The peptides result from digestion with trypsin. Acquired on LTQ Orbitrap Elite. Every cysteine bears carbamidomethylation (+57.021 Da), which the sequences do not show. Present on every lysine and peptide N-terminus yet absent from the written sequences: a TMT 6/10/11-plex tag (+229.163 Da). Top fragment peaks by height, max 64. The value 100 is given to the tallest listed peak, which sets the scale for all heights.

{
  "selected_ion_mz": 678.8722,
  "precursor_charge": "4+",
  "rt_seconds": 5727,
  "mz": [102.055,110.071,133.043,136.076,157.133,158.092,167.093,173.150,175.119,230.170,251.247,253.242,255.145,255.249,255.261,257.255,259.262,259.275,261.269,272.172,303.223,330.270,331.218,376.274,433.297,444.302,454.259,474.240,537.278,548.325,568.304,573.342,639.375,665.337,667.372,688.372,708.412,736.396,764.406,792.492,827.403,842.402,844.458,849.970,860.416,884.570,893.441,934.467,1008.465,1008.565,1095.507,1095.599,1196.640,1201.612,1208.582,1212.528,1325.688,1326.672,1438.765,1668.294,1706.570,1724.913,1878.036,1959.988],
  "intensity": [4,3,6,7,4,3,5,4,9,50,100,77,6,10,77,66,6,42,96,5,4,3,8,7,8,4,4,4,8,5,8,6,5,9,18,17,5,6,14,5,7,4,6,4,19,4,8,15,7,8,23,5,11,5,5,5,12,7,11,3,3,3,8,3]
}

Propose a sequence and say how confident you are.
TLEDGDGKIETSSEYKPR
Confidence: 99%
Close rivals: nothing close

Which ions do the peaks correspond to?
imm E	102.06
imm Y	136.08
y1-NH3	158.09
y1	175.12
whole tag	230.17
y2-NH3	255.15
y2	272.17
a1	303.22
b1	331.22
b2	444.30
b3	573.34
b4	688.37
y4	792.49
b6-H2O	842.40
b6	860.42
y6	1008.57
y7	1095.60
y8	1196.64
y9	1325.69
y10	1438.77

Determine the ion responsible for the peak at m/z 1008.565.
The ion y6 gives the peak at m/z 1008.565; it corresponds to the last 6 residues (SEYKPR), charge 1+.

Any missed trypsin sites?
Missed sites: 1, after K8.

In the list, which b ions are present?
b1, b2, b3, b4 and b6.